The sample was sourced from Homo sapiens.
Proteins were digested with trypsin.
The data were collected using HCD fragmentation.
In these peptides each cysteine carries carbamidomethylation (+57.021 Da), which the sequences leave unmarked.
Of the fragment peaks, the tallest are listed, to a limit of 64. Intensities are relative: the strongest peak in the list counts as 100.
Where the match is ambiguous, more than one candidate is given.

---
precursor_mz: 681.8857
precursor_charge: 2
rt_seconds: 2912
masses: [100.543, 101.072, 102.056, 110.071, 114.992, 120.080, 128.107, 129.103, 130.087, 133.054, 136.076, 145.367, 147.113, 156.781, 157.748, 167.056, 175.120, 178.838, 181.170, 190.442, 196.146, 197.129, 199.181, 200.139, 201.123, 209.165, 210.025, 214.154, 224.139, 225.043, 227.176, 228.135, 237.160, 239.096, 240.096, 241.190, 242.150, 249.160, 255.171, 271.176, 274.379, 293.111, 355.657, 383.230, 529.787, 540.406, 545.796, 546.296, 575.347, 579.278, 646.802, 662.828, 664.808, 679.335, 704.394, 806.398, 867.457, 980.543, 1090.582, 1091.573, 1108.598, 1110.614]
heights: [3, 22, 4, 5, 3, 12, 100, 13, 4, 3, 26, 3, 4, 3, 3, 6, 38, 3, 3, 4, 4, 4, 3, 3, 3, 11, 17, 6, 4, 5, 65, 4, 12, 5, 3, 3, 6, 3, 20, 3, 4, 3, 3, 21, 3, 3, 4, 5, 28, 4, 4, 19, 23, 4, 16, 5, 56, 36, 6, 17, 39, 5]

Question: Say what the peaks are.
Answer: {"175.120": "y1 +R", "575.347": "y5", "704.394": "y6 +E", "867.457": "y7 +Y", "980.543": "y8 +L", "1108.598": "y9 +Q", "255.171": "b2 +[+42.0106]-LV", "383.230": "b3 +Q", "1090.582": "y9-H2O", "1091.573": "y9-NH3", "545.796": "y9-H2O 2+", "546.296": "y9-NH3 2+", "237.160": "b2-H2O", "128.107": "a1", "227.176": "a2", "200.139": "VQ-CO internal", "201.123": "SL internal", "214.154": "QL-CO internal", "228.135": "VQ internal", "242.150": "QL internal", "293.111": "YE internal", "101.072": "Q immonium", "102.056": "E immonium", "136.076": "Y immonium"}

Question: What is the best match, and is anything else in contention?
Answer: {"[+42.0106]-LVQLYETSLVR": "99%"}

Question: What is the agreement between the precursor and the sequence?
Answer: Theoretical m/z 681.8850; mass error +1.0 ppm.

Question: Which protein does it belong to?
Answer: Dynein axonemal heavy chain 8 (DNAH8, Q96JB1), residues 2111 to 2121.